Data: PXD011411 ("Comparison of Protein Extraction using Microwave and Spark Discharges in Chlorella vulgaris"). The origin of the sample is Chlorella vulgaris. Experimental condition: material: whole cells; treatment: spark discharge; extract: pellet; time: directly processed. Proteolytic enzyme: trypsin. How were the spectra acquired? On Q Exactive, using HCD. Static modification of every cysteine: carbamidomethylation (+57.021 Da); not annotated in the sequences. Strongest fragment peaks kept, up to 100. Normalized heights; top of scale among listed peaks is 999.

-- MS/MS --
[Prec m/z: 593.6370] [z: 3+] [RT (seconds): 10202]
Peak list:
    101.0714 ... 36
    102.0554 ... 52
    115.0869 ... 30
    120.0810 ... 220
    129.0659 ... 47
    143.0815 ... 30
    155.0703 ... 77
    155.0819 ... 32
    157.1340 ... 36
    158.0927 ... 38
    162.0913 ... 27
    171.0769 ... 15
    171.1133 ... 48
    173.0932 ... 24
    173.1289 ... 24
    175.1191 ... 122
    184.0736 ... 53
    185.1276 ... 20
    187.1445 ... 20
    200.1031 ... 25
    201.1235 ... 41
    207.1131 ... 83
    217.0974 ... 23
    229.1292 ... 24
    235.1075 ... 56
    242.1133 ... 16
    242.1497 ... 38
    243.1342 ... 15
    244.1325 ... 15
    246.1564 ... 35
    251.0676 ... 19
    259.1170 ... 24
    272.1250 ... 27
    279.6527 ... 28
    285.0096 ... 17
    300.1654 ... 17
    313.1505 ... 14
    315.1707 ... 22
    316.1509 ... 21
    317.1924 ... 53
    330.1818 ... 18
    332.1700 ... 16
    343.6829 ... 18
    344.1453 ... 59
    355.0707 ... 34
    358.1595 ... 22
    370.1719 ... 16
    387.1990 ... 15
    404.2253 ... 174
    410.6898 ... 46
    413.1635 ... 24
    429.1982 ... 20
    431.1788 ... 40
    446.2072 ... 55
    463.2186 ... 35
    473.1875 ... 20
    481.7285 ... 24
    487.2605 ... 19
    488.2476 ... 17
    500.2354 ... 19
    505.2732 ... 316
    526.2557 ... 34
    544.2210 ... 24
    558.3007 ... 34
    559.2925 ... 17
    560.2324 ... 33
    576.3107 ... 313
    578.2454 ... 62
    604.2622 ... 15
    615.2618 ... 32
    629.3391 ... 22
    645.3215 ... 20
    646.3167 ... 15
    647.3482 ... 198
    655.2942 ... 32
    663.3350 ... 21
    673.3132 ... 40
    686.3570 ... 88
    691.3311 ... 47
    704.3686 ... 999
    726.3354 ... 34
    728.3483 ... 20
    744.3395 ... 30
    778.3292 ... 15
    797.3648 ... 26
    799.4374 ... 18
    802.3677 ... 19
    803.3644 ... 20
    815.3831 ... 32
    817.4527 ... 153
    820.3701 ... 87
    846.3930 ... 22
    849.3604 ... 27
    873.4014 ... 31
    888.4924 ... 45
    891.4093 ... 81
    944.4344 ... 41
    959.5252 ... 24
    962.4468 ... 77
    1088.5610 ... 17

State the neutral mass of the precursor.
1777.889 Da; that is (m/z − 1.00728) times 3.

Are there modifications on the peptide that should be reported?
Modifications to report: none.

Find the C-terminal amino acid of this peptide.
Residue: arginine (R).

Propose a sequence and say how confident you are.
FSLDDIEAAIGAATSAAR
Posterior probability: 0.99

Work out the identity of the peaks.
[(175.1191, "y1"), (246.1564, "y2"), (317.1924, "y3"), (404.2253, "y4"), (505.2732, "y5"), (576.3107, "y6"), (647.3482, "y7"), (704.3686, "y8"), (817.4527, "y9"), (888.4924, "y10"), (959.5252, "y11"), (1088.5610, "y12"), (235.1075, "b2"), (463.2186, "b4"), (578.2454, "b5"), (691.3311, "b6"), (820.3701, "b7"), (891.4093, "b8"), (962.4468, "b9"), (158.0927, "y1-NH3"), (229.1292, "y2-NH3"), (300.1654, "y3-NH3"), (387.1990, "y4-NH3"), (487.2605, "y5-H2O"), (488.2476, "y5-NH3"), (244.1325, "y5-H2O++"), (558.3007, "y6-H2O"), (279.6527, "y6-H2O++"), (629.3391, "y7-H2O"), (315.1707, "y7-H2O++"), (686.3570, "y8-H2O"), (343.6829, "y8-H2O++"), (799.4374, "y9-H2O"), (217.0974, "b2-H2O"), (330.1818, "b3-H2O"), (560.2324, "b5-H2O"), (673.3132, "b6-H2O"), (802.3677, "b7-H2O"), (873.4014, "b8-H2O"), (944.4344, "b9-H2O"), (207.1131, "a2"), (663.3350, "a6"), (101.0714, "internal-GA-CO"), (115.0869, "internal-AA-CO"), (129.0659, "internal-GA"), (143.0815, "internal-AA"), (155.0819, "internal-AT-H2O"), (157.1340, "internal-AI-CO"), (171.1133, "internal-IG"), (173.0932, "internal-AT"), (173.1289, "internal-SL-CO"), (185.1276, "internal-AI"), (200.1031, "internal-GAA"), (201.1235, "internal-SL"), (242.1497, "internal-AIG"), (243.1342, "internal-IE"), (272.1250, "internal-EAA"), (316.1509, "internal-SLD"), (344.1453, "internal-LDD"), (358.1595, "internal-DIE"), (429.1982, "internal-DIEA"), (431.1788, "internal-SLDD"), (473.1875, "internal-DDIE"), (102.0554, "immonium E"), (120.0810, "immonium F"), (803.3644, "b7-H2O M+1")]

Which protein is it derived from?
Enoyl reductase (ER) domain-containing protein (D9Q98_005342, A0A9D4TLQ5), residues 314 to 331.

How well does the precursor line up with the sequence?
Error in ppm: +2.5 (calculated m/z 593.6355).

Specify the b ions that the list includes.
b2, b4, b5, b6, b7, b8 and b9.

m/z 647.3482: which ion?
The signal at m/z 647.3482 corresponds to y7, namely the last 7 residues (AATSAAR), charge 1+.